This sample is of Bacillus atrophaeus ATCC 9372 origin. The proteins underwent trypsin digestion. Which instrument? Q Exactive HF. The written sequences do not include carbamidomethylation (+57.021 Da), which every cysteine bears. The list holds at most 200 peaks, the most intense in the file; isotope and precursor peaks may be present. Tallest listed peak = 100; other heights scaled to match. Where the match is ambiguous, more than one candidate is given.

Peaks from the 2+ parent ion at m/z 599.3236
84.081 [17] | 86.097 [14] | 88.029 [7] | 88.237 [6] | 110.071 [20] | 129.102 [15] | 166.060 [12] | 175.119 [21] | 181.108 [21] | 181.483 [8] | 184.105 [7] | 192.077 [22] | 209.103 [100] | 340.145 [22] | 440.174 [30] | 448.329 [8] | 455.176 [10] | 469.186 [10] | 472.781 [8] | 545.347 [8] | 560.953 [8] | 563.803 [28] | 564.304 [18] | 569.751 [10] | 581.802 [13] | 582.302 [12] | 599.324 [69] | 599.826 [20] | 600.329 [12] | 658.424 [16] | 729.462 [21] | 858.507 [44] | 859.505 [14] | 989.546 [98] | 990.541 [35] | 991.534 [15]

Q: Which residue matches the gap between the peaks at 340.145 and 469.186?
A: The match is glutamate (E): gap 129.041, residue mass 129.043.

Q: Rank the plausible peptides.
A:
- AHMEALLKER: 99%

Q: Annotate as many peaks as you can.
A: K-17 immonium = 84.081 | L/I immonium = 86.097 | H immonium = 110.071 | y1 = 175.119 | a2 = 181.108 | b2 = 209.103 | b3 = 340.145 | b4 = 469.186 | y4 = 545.347 | y9^2 = 563.803 | y9^2 iso1 = 564.304 | parent^2 = 599.324 | parent^2 iso1 = 599.826 | parent^2 iso2 = 600.329 | y5 = 658.424 | y6 = 729.462 | y7 = 858.507 | y7 iso1 = 859.505 | y8 = 989.546 | y8 iso1 = 990.541

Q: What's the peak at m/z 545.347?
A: m/z 545.347 is labelled y4, which refers to the last 4 residues (LKER), charge 1+.

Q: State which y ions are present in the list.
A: y1, y4, y5, y6, y7, y8 and y9.

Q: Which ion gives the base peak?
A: The ion b2 accounts for m/z 209.103: the first 2 residues (AH), charge 1+.